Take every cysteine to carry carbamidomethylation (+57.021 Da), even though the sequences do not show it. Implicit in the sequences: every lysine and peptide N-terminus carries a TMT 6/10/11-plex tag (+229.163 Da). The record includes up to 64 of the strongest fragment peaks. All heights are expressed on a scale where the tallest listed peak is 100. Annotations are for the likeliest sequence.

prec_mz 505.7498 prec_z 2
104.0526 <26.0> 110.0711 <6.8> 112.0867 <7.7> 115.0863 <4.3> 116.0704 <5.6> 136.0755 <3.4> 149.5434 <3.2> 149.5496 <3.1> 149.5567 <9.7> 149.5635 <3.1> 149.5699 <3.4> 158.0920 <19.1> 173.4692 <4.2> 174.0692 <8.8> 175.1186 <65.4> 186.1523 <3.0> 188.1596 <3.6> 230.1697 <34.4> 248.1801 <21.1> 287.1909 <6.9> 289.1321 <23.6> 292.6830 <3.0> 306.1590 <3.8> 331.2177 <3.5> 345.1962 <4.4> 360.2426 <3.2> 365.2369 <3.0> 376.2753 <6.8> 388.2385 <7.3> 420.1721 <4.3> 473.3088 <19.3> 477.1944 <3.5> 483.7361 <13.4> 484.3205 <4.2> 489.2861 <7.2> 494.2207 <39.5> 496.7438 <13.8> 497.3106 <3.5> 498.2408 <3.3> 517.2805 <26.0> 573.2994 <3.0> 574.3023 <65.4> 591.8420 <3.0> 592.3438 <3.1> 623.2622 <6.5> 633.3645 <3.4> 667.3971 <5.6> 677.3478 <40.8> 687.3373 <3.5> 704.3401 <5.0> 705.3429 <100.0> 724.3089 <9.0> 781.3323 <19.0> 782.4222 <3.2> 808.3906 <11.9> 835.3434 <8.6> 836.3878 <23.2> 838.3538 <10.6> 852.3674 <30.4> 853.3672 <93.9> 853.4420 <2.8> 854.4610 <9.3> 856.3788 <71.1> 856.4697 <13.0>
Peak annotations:
175.1186	y1
306.1590	y2
494.2207	y4
623.2622	y5
724.3089	y6
287.1909	b1
388.2385	b2
517.2805	b3
574.3023	b4
705.3429	b5
836.3878	b6
158.0920	y1-NH3
289.1321	y2-NH3
420.1721	y3-NH3
477.1944	y4-NH3
687.3373	b5-H2O
360.2426	a2
489.2861	a3
677.3478	a5
808.3906	a6
496.7438	precursor-H2O++
104.0526	Imm-M
112.0867	Imm-R-NH3
230.1697	intact tag
Plausible peptides:
1) GTEGMMR (prob. 99%)
PTMs: only the fixed ones
Elemental formula: C37[13C]4H72N11[15N]O13S2
Calculated monoisotopic mass: 1009.4888 Da
Precursor mass error: -3.7 ppm
Bond coverage: 6 of 6
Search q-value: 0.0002
Source protein: CTP synthase (CTHT_0000390, G0RXU2)
Taxon: Chaetomium thermophilum
Observed mass: 1009.485 Da
Order not fixed by the main ion series: none

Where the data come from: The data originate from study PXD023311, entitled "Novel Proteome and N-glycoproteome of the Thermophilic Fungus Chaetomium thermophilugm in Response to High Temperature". Organism: Thermochaetoides thermophila. Sample details: strain: CGMCC 3.17990; material: mycelium; medium: CCM medium; time: 3 days growth; temperature: 30, 50 and 55 °C mixed in one TMT set; fraction: 14. Proteolytic enzyme: trypsin. Acquisition details: instrument Q Exactive Plus, fragmentation HCD.